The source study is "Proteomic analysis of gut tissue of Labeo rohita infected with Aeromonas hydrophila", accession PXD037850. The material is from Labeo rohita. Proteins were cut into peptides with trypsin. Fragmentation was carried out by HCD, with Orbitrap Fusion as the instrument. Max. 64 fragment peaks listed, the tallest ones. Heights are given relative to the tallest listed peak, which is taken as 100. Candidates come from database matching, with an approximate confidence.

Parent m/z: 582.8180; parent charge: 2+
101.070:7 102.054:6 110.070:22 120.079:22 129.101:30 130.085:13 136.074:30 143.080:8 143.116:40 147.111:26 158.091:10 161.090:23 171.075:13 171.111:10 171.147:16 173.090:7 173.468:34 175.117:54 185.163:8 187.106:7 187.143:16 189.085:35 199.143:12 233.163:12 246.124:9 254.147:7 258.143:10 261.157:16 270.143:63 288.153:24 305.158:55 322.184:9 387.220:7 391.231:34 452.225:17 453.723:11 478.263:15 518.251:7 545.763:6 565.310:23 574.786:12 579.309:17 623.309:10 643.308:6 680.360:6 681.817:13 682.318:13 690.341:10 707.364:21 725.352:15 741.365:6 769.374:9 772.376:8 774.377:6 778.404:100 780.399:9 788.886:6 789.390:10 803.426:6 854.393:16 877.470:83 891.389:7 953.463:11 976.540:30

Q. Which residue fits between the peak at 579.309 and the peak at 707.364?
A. Between the peaks lies a gap of 128.055, matching glutamine (Q), for which the residue mass is 128.059.

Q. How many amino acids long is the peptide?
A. The peptide is 11 residues long.

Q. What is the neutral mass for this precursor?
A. 1163.621 Da, found by subtracting 1.00728 from the m/z and multiplying the difference by 2.

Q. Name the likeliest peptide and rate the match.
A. TSVVAQTSPFK (confidence 0.99)

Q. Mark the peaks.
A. 147.111 = y1 | 391.231 = y3 | 478.263 = y4 | 579.309 = y5 | 707.364 = y6 | 778.404 = y7 | 877.470 = y8 | 976.540 = y9 | 189.085 = b2 | 288.153 = b3 | 387.220 = b4 | 129.101 = y1-H2O | 130.085 = y1-NH3 | 690.341 = y6-NH3 | 171.075 = b2-H2O | 270.143 = b3-H2O | 161.090 = a2 | 143.116 = int. VA-CO | 171.111 = int. VA | 171.147 = int. VV-CO | 187.106 = int. SV | 199.143 = int. VV | 101.070 = immonium Q | 120.079 = immonium F